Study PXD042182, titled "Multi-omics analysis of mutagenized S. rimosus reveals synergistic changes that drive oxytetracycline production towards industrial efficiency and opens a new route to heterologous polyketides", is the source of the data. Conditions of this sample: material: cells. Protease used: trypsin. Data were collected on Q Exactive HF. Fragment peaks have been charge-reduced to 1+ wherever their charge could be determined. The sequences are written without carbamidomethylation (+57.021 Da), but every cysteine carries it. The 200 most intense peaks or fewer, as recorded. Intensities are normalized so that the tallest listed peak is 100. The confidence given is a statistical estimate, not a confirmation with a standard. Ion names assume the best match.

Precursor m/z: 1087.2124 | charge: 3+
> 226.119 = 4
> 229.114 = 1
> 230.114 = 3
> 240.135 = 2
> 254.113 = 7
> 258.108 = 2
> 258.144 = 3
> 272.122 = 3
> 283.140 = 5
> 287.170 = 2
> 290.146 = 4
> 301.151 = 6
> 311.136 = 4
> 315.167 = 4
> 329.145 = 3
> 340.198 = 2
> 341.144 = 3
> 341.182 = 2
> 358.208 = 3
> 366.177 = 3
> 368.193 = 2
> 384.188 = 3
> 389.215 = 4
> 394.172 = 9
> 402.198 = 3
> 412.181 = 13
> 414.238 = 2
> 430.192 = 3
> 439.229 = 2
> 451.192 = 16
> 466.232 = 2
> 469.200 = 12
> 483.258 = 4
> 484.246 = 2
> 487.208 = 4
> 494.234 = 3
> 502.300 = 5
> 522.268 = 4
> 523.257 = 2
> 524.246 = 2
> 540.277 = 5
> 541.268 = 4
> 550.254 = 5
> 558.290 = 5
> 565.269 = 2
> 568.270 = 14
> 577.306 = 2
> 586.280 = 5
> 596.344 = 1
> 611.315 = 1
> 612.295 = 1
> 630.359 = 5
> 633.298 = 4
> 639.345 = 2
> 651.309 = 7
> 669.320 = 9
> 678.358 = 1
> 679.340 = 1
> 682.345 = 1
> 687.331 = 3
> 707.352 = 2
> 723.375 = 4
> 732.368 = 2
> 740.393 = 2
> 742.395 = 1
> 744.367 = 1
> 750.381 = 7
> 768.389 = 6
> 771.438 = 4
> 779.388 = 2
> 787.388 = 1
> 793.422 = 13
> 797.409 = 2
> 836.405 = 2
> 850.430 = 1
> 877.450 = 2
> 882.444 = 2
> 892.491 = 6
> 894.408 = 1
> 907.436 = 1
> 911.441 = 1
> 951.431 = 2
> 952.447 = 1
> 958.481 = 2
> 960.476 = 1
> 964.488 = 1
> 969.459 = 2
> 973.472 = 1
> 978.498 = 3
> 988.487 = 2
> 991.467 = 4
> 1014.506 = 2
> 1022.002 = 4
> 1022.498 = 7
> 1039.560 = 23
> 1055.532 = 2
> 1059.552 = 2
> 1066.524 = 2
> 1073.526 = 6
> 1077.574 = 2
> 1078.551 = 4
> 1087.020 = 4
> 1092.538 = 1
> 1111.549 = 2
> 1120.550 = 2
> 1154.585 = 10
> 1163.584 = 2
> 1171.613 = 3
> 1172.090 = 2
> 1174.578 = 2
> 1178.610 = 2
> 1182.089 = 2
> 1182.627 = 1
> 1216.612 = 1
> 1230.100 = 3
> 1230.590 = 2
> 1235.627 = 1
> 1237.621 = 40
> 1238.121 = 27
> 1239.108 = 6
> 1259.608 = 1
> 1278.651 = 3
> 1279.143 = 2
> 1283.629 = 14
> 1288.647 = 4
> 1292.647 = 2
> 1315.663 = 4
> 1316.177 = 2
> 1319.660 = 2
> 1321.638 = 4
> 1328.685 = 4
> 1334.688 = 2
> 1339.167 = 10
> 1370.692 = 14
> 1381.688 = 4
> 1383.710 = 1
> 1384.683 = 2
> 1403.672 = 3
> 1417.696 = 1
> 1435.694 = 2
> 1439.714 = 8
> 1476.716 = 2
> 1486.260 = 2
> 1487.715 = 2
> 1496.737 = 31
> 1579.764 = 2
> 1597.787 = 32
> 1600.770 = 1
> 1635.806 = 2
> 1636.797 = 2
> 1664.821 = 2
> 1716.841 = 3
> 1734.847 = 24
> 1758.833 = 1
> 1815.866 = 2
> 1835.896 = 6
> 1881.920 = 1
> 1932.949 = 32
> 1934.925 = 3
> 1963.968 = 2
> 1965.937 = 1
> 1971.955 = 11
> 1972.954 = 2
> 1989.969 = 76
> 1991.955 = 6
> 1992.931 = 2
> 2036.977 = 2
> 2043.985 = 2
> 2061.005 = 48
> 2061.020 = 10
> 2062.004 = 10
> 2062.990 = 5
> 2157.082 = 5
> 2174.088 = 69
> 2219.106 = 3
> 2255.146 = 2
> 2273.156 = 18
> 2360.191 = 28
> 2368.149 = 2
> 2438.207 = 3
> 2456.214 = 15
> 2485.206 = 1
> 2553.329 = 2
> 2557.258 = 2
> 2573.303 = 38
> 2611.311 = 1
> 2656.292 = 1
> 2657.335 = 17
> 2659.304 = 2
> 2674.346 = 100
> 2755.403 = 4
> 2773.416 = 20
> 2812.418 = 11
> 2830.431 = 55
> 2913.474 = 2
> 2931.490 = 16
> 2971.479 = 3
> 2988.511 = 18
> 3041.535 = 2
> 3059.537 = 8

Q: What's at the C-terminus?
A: Residue: arginine (R).

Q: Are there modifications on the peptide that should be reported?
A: Negative.

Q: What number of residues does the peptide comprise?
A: The peptide has 32 residues.

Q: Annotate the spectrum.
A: 290.15 = y2 +DR, 389.22 = y3 +V, 502.30 = y4 +L, 630.36 = y5 +Q, 793.42 = y6 +Y, 892.49 = y7 +V, 1039.56 = y8 +F, 1154.59 = y9 +D, 1283.63 = y10 +E, 1439.71 = y12 +GV, 1496.74 = y13 +G, 1597.79 = y14 +T, 1734.85 = y15 +H, 1835.90 = y16 +T, 1932.95 = y17 +P, 1989.97 = y18 +G, 2061.01 = y19 +A, 2174.09 = y20 +I, 2273.16 = y21 +V, 2360.19 = y22 +S, 1237.62 = y23^2 +N, 2573.30 = y24 +V, 2674.35 = y25 +T, 2773.42 = y26 +V, 2830.43 = y27 +G, 2931.49 = y28 +T, 2988.51 = y29 +G, 3059.54 = y30 +A, 272.12 = b3 +EAA, 329.15 = b4 +G, 430.19 = b5 +T, 586.28 = b7 +GV, 687.33 = b8 +T, 882.44 = b19^2, 2368.15 = b25, 1579.76 = y14-H2O, 1716.84 = y15-H2O, 1971.96 = y18-H2O, 2043.99 = y19-NH3, 1022.00 = y19-H2O^2, 1022.50 = y19-NH3^2, 1078.55 = y20-H2O^2, 2255.15 = y21-H2O, 1172.09 = y22-NH3^2, 2456.21 = y23-H2O, 1278.65 = y24-NH3^2, 2657.34 = y25-NH3, 2755.40 = y26-H2O, 2812.42 = y27-H2O, 2913.47 = y28-H2O, 2971.48 = y29-NH3, 3041.54 = y30-H2O, 254.11 = b3-H2O, 311.14 = b4-H2O, 412.18 = b5-H2O, 469.20 = b6-H2O, 568.27 = b7-H2O, 669.32 = b8-H2O, 768.39 = b9-H2O, 969.46 = b11-H2O, 301.15 = a4, 402.20 = a5, 558.29 = a7, 226.12 = int. AGP, 230.11 = int. AGT, 240.14 = int. TGV-H2O, 258.14 = int. TGV, 315.17 = int. TVN, 414.24 = int. VTVN, 494.23 = int. PTHTG, 1238.12 = y23^2 isotope, 1279.14 = y24-NH3^2 isotope, 1972.95 = y18-H2O isotope, 2062.00 = y19 isotope

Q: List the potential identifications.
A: EAAGTGVTVNSVIAGPTHTGGVEDFVYQLVDR (confidence 0.99)

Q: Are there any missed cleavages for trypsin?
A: None were missed.